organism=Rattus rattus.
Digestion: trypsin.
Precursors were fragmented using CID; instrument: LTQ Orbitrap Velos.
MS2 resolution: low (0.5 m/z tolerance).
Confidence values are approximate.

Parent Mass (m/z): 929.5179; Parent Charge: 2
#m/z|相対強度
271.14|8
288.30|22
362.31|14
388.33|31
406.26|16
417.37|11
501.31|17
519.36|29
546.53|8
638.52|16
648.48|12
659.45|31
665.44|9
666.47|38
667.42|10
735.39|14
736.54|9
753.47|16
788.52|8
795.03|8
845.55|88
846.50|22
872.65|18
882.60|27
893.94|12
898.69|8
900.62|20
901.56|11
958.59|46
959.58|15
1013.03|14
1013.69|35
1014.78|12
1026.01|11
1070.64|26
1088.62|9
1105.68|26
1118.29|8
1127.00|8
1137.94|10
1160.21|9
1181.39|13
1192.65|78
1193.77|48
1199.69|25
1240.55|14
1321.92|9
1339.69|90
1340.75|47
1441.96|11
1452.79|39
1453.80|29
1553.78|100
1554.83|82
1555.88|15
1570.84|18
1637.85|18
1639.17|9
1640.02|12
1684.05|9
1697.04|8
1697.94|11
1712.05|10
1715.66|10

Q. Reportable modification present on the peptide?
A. Yes. Modification list: an iTRAQ 8-plex tag on the N-terminus.

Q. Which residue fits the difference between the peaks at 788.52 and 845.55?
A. Observed difference: 57.03. Matching residue: glycine (G). Residue mass: 57.02.

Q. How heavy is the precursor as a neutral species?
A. The m/z less the proton mass (1.00728), all multiplied by 2, is 1857.021 Da.

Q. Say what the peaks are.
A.
271.14,y2-17
288.30,y2
406.26,b1
417.37,y3
501.31,b2-18
519.36,b2
638.52,a3
648.48,b3-18
659.45,y5
666.47,b3
667.42,b3 iso1
735.39,b4-18
753.47,b4
788.52,y6
845.55,y7
846.50,y7 iso1
872.65,a5
882.60,b5-18
900.62,b5
901.56,b5 iso1
958.59,y8
959.58,y8 iso1
1013.69,b6
1014.78,b6 iso1
1070.64,b7
1088.62,y9-17
1105.68,y9
1192.65,y10
1193.77,y10 iso1
1199.69,b8
1339.69,y11
1340.75,y11 iso1
1441.96,b10
1452.79,y12
1453.80,y12 iso1
1570.84,b11
1684.05,b12

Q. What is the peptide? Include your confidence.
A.
1. [iTRAQ8plex]-TLFSFLGEIEELR - 0.99